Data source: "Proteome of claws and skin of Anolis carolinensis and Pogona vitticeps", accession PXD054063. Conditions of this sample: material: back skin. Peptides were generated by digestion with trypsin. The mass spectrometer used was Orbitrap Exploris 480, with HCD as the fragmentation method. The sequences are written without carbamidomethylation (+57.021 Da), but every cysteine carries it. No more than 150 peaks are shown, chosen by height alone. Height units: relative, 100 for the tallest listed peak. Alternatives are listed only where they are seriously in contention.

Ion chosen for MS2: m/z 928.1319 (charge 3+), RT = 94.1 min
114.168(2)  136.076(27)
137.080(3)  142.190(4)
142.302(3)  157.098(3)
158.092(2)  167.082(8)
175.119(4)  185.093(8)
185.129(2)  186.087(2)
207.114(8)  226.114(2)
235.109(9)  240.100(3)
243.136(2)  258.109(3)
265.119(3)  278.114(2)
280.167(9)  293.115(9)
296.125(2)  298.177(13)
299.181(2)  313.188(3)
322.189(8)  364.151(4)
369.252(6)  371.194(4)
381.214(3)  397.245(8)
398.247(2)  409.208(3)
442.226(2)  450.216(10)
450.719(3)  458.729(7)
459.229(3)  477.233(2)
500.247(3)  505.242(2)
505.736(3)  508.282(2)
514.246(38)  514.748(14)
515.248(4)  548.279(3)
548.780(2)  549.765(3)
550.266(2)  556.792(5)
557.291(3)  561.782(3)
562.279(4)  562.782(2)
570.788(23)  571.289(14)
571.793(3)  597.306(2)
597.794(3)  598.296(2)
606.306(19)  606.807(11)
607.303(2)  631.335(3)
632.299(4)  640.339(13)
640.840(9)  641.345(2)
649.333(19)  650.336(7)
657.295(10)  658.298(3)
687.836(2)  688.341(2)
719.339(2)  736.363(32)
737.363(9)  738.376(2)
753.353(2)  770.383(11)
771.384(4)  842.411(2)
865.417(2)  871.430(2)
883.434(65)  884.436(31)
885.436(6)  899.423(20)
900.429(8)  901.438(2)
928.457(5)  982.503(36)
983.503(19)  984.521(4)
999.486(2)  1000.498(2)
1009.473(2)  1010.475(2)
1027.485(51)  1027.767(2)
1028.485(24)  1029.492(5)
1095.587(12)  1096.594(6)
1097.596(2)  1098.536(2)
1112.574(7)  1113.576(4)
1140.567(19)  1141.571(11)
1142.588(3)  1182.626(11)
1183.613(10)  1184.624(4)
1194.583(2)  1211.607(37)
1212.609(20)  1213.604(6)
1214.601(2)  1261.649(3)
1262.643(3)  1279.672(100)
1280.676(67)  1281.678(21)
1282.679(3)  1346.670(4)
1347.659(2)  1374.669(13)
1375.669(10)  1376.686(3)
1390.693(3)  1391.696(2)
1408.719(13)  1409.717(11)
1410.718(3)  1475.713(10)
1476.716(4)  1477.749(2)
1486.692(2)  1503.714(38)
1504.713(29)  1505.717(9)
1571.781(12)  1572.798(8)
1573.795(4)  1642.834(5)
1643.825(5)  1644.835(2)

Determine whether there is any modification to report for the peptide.
The answer is no.

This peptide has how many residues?
A total of 24 residues.

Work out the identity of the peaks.
175.12 is y1 | 322.19 is y2 | 649.33 is y5 | 736.36 is y6 | 883.43 is y7 | 982.50 is y8 | 1095.59 is y9 | 1182.63 is y10 | 1279.67 is y11 | 640.34 is y11 2+ | 1408.72 is y12 | 1571.78 is y13 | 186.09 is b2 | 657.30 is b6 | 770.38 is b7 | 899.42 is b8 | 450.22 is b8 2+ | 1027.49 is b9 | 514.25 is b9 2+ | 1140.57 is b10 | 570.79 is b10 2+ | 1211.61 is b11 | 606.31 is b11 2+ | 1374.67 is b12 | 687.84 is b12 2+ | 1503.71 is b13 | 719.34 is y6-NH3 | 865.42 is y7-H2O | 1262.64 is y11-NH3 | 631.34 is y11-H2O 2+ | 1390.69 is y12-H2O | 753.35 is b7-NH3 | 1009.47 is b9-H2O | 505.24 is b9-H2O 2+ | 505.74 is b9-NH3 2+ | 561.78 is b10-H2O 2+ | 562.28 is b10-NH3 2+ | 1194.58 is b11-NH3 | 597.31 is b11-H2O 2+ | 597.79 is b11-NH3 2+ | 1486.69 is b13-NH3 | 158.09 is a2 | 871.43 is a8 | 999.49 is a9 | 1112.57 is a10 | 1183.61 is a11 | 1346.67 is a12 | 1475.71 is a13 | 1391.70 is parent 2+ | 157.10 is int PS-CO | 167.08 is int PS-H2O | 185.09 is int PS | 185.13 is int IA | 207.11 is int AY-CO | 235.11 is int AY | 240.10 is int EQ-H2O | 243.14 is int EL | 258.11 is int EQ | 265.12 is int YE-CO | 280.17 is int PSL-H2O | 293.12 is int YE | 298.18 is int PSL | 313.19 is int QIA | 364.15 is int AYE | 371.19 is int LEQ | 397.25 is int PSLV | 477.23 is int IAYE | 136.08 is Y immonium | 137.08 is Y immonium iso1 | 299.18 is int PSL iso1 | 398.25 is int PSLV iso1 | 450.72 is b8 2+ iso1 | 514.75 is b9 2+ iso1 | 515.25 is b9 2+ iso2 | 562.78 is b10-NH3 2+ iso1 | 571.29 is b10 2+ iso1 | 571.79 is b10 2+ iso2 | 598.30 is b11-NH3 2+ iso1 | 606.81 is b11 2+ iso1 | 640.84 is y11 2+ iso1 | 641.35 is y11 2+ iso2 | 650.34 is y5 iso1 | 658.30 is b6 iso1 | 688.34 is b12 2+ iso1 | 737.36 is y6 iso1 | 771.38 is b7 iso1 | 884.44 is y7 iso1 | 885.44 is y7 iso2 | 900.43 is b8 iso1 | 901.44 is b8 iso2 | 983.50 is y8 iso1 | 1000.50 is a9 iso1 | 1010.48 is b9-H2O iso1 | 1028.49 is b9 iso1 | 1029.49 is b9 iso2 | 1096.59 is y9 iso1 | 1097.60 is y9 iso2 | 1113.58 is a10 iso1 | 1141.57 is b10 iso1 | 1184.62 is a11 iso1 | 1212.61 is b11 iso1 | 1213.60 is b11 iso2 | 1214.60 is b11 iso3 | 1280.68 is y11 iso1 | 1281.68 is y11 iso2 | 1282.68 is y11 iso3 | 1375.67 is b12 iso1 | 1409.72 is y12 iso1 | 1410.72 is y12 iso2 | 1476.72 is a13 iso1 | 1504.71 is b13 iso1 | 1505.72 is b13 iso2

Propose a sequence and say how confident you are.
NADRAELEQIAYEPSLVFSPTEFR
Posterior probability: 0.99

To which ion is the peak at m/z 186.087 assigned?
The signal at m/z 186.087 is annotated b2: the first 2 residues (NA), charge 1+.

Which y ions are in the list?
y1, y2, y5, y6, y7, y8, y9, y10, y11, y12 and y13.

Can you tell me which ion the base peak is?
The annotation at m/z 1279.672 is y11, which stands for the last 11 residues (PSLVFSPTEFR), charge 1+.